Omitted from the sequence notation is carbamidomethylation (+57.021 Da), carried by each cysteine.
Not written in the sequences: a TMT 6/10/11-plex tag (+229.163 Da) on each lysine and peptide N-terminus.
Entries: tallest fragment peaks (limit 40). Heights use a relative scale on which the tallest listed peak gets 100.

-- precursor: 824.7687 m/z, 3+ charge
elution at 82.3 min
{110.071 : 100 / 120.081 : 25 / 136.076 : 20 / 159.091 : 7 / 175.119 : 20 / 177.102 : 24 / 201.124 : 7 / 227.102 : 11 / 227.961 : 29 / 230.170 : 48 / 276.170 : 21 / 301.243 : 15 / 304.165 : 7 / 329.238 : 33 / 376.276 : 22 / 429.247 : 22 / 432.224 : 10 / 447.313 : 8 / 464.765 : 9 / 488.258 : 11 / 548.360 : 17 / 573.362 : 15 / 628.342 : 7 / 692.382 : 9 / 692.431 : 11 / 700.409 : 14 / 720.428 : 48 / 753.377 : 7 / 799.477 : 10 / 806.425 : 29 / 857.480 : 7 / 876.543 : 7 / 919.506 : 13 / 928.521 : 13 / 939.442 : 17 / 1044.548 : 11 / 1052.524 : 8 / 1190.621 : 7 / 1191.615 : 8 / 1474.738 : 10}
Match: VPFFHAAGPEFDEVLVGQGAR - 99%
Modified residues: only the fixed ones; Chemical formula: C112[13C]4H171N28[15N]O31; Calculated mass: 2471.2800 Da; Precursor error: +1.7 ppm; Explained intensity: 60%; Cleavages seen: 10 of 20; Protein: ATP-dependent zinc metalloprotease YME1L (YME1L, F3YDF1); Position in protein: 363-383; Observed mass: 2471.284 Da
Assignments: 175.12 = y1+ | 488.26 = y5+ | 700.41 = y7+ | 799.48 = y8+ | 1190.62 = y11+ | 329.24 = b1+ | 573.36 = b3+ | 720.43 = b4+ | 857.48 = b5+ | 429.25 = b5++ | 928.52 = b6+ | 464.77 = b6++ | 301.24 = a1+ | 692.43 = a4+ | 227.10 = PE internal | 110.07 = imm(H) | 120.08 = imm(F) | 230.17 = intact tag | 1191.62 = y11+ isotope

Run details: Taxon: Drosophila melanogaster. Recorded for this sample: material: embryos; time: 18-24 h after egg laying; extract: anti-HA immunoprecipitation; mixed conditions: BRWD3-HA IP and Oregon-R control IP, 3 replicates each. Proteins were digested with trypsin. Fragmentation was carried out by HCD, with Orbitrap Fusion as the instrument.